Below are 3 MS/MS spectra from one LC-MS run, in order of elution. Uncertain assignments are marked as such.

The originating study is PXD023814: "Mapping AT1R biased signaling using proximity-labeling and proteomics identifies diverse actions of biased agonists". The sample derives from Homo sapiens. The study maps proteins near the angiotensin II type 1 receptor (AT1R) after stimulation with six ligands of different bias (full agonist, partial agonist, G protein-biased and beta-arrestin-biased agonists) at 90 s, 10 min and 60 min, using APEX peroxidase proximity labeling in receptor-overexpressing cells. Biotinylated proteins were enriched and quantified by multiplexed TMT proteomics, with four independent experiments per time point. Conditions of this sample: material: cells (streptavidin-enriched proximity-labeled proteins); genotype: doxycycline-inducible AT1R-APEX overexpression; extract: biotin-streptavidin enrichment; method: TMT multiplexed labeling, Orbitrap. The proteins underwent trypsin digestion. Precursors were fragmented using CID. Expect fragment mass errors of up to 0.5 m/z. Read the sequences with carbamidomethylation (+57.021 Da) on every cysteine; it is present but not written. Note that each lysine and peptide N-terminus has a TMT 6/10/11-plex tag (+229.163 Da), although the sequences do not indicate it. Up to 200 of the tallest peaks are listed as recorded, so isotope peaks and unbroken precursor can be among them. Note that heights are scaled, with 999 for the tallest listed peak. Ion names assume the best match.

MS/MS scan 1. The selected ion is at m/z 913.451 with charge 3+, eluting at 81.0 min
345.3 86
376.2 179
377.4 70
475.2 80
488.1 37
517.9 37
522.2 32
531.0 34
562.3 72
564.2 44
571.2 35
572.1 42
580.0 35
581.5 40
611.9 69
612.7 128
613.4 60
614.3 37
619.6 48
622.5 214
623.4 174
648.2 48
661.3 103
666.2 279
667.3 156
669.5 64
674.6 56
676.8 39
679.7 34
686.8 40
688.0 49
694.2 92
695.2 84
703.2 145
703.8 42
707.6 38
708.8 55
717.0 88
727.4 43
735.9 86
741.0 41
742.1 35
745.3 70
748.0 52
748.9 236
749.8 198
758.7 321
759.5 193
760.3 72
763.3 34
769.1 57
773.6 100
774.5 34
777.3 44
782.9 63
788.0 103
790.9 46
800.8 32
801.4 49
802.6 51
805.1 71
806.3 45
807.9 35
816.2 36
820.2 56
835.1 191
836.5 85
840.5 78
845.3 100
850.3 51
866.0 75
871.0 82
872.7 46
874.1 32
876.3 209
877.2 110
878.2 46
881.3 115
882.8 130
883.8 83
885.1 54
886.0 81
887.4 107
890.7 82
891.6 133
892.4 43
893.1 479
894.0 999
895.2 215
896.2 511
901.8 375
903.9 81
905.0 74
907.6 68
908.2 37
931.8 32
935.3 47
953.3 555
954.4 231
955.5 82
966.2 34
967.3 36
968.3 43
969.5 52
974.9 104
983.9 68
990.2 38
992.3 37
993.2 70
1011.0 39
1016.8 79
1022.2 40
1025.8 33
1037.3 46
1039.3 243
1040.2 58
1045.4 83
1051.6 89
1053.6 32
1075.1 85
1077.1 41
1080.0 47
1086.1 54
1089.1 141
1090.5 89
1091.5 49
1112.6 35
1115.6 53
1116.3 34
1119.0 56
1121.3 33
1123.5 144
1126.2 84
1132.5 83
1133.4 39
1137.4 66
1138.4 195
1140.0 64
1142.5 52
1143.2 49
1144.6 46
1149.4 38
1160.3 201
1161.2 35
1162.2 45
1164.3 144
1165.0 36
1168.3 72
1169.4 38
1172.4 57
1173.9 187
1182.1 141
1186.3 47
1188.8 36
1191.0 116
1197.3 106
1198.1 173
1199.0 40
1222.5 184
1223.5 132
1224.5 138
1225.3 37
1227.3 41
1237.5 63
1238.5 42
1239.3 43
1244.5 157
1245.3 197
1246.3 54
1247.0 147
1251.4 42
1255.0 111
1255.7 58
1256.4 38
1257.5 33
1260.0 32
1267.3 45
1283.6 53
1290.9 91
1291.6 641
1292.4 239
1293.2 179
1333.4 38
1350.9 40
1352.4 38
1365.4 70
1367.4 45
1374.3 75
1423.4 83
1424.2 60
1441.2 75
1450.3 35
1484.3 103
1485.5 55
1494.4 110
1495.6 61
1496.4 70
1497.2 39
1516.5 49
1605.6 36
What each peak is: b1 345.3, y1 376.2, y2 475.2, y3 562.3, y4 661.3, b7 876.3, b7 13C 877.2, b8 or b17++ 1039.3, y17++ 1045.4, b18++ 1089.1, y7 1090.5, y7 13C 1091.5, b19-H2O++ 1123.5, b19++ 1132.5, b9 1138.4, b20++ 1182.1, y20++ 1197.3, b10 1237.5, b10 13C 1238.5, y9 1244.5, b12 1494.4, b12 13C 1495.6
Matches:
1. DGSCGVAYVVQEPGDYEVSVK + a sodium ion in place of a proton (+21.982 Da) (site open)	uncertain, 40%
2. other	uncertain, 60%
Neutral mass: 2737.331 Da

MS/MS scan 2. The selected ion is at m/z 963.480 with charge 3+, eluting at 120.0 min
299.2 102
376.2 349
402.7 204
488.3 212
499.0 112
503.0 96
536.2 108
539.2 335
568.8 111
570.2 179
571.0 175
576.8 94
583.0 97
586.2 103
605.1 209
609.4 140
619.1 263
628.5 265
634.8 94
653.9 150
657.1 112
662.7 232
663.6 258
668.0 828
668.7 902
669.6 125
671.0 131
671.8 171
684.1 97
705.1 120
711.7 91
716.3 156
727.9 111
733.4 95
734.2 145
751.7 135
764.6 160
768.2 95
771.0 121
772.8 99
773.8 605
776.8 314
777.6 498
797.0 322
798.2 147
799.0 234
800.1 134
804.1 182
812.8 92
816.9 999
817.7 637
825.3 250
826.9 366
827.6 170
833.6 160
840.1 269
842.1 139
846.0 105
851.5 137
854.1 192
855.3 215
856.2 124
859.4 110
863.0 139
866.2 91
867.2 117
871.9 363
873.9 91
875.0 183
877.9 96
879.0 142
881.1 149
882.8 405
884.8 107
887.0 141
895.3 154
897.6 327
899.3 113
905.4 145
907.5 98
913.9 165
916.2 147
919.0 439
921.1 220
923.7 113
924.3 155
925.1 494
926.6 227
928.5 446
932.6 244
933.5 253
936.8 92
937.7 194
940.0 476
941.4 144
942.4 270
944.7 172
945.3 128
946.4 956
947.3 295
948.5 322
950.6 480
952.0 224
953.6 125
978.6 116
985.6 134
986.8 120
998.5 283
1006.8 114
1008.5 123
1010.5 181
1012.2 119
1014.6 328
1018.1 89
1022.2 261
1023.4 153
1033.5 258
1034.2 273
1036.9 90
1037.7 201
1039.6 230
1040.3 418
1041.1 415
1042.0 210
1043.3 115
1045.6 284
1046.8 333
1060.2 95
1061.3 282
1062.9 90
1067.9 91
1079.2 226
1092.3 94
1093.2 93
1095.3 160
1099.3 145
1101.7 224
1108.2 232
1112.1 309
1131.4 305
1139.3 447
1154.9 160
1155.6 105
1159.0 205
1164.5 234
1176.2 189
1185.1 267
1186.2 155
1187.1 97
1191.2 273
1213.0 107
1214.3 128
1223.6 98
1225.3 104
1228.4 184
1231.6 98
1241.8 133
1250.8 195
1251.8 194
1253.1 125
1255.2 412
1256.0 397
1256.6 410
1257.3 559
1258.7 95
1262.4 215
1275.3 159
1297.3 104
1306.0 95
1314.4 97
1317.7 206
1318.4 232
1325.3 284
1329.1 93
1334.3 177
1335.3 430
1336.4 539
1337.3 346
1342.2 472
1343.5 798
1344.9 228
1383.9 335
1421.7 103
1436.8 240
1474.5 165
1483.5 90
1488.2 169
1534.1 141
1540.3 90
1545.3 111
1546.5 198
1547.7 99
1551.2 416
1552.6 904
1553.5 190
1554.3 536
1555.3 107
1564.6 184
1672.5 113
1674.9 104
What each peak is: y1 376.2, y2 539.2, b3 605.1, y3 668.0, b4 734.2, y11++ 773.8, b11++ 776.8, y4 797.0, y12++ 816.9, b12++ 825.3, b13++ 875.0, b14++ 924.3, y6 1040.3, b7 1092.3, y7 1139.3, b8 1255.2, b19++ 1256.6, y9 1335.3, b11 1552.6, b11 13C 1553.5
Matches:
1. DIFEEDNYSPIPVVNEEEYK selected as M+1	probable, 85%
2. other	outside chance, 15%
Elemental formula: C125[13C]8H197N25[15N]2O44
Theoretical neutral mass: 2886.4217 Da
Share of listed intensity explained: 18%
Neutral mass: 2887.418 Da (M+1 peak)

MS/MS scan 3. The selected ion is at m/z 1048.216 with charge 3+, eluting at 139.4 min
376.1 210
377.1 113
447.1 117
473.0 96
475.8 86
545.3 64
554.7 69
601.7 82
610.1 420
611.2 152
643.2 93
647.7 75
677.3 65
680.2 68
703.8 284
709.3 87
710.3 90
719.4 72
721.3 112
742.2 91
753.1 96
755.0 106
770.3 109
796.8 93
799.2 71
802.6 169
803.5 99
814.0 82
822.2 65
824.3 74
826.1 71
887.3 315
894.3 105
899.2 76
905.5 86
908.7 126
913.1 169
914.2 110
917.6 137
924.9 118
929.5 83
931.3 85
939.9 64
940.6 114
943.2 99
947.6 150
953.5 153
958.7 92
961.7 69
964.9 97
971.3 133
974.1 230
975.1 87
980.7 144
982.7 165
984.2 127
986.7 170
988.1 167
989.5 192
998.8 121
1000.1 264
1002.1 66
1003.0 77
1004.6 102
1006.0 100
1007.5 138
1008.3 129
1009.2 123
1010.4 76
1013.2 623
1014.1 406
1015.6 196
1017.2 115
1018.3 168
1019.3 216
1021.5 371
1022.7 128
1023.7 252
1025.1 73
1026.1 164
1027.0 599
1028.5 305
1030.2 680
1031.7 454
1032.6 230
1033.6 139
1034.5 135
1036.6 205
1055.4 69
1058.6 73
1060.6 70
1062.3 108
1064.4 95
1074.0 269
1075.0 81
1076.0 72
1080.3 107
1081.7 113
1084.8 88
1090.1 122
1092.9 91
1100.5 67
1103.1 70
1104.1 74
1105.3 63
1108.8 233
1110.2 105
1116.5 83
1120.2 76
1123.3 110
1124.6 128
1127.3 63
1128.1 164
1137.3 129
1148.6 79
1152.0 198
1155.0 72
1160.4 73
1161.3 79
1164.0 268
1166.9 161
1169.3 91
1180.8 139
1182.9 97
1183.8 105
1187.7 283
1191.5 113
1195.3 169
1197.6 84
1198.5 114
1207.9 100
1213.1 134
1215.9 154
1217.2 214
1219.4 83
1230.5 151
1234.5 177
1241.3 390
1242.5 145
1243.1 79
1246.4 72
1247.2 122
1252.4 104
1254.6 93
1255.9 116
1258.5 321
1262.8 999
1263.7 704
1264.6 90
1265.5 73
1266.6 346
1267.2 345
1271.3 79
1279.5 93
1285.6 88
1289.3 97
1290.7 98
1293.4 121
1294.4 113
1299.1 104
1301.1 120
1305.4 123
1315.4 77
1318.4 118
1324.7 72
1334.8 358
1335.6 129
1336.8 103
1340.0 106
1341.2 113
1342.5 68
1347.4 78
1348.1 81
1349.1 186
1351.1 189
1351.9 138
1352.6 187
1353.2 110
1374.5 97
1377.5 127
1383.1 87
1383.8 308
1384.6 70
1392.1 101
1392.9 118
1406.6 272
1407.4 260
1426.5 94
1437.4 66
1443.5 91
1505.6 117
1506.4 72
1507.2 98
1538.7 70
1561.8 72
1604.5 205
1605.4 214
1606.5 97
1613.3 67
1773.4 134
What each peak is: y2 447.1, y3 610.1, y3 13C 611.2, y4 709.3, b15-H2O++ 887.3, b6 894.3, y15++ or b16++ 924.9, b17++ 974.1, y17++ 1018.3, b18++ 1031.7, y19++ 1124.6, b21++ 1217.2, b22++ 1266.6, b10 1293.4, b10 13C 1294.4, b23++ 1348.1, y10 1351.9, b24++ 1383.8, b11 1406.6, b11 13C 1407.4, b12 1505.6
Matches:
1. GEDEYANVDAIVVSVGVDEEIVYAK selected as M+1	probable, 90%
Elemental formula: C134[13C]8H223N29[15N]2O48
Theoretical neutral mass: 3140.6171 Da
Share of listed intensity explained: 14%
Neutral mass: 3141.626 Da (M+1 peak)